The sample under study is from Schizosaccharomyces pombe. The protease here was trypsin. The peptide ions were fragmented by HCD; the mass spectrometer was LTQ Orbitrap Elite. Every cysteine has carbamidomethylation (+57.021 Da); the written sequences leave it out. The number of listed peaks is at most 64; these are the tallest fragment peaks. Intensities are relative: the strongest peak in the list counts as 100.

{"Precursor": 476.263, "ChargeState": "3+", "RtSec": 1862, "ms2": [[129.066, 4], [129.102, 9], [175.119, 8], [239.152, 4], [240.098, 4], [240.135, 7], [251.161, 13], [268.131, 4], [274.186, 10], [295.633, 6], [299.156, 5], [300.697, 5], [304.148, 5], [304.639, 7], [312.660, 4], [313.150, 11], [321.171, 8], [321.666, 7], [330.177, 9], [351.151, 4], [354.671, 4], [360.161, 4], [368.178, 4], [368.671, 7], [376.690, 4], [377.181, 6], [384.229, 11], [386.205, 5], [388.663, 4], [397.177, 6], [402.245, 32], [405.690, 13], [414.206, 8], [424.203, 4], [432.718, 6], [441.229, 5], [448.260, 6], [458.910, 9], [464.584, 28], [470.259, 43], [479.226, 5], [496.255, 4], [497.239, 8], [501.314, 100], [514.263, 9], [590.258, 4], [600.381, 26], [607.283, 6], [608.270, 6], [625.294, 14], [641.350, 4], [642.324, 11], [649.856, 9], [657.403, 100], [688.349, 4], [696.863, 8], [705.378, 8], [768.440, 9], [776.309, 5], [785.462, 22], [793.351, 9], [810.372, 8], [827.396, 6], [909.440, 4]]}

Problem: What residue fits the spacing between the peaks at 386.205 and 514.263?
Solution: Gap of 128.058 observed, consistent with residue mass 128.059 for glutamine (Q).

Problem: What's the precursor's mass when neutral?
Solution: 1425.767 Da, i.e. (m/z − 1.00728) × 3.

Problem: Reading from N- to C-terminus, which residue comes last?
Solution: The residue is arginine (R).

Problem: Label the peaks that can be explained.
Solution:
175.119 → y1
239.152 → b2-H2O
240.135 → b2-NH3
251.161 → y4^2
274.186 → y2
300.697 → y5^2
312.660 → b5-H2O^2
313.150 → b5-NH3^2
321.666 → b5^2
376.690 → b6-H2O^2
377.181 → b6-NH3^2
386.205 → b3
402.245 → y3
405.690 → b7-NH3^2
414.206 → b7^2
470.259 → precursor-H2O^3
496.255 → b4-H2O
497.239 → b4-NH3
501.314 → y4
514.263 → b4
600.381 → y5
625.294 → b5-NH3
641.350 → y11-NH3^2
642.324 → b5
649.856 → y11^2
657.403 → y6
768.440 → y7-NH3
785.462 → y7
810.372 → b7-NH3
827.396 → b7
909.440 → b8-NH3

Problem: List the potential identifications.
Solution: QKEQQQGVVQVR
Chance of being right: 0.99

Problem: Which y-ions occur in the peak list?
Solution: y1, y2, y3, y4, y5, y6, y7 and y11.

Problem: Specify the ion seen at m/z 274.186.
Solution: The annotation at m/z 274.186 is y2, which stands for the last 2 residues (VR), charge 1+.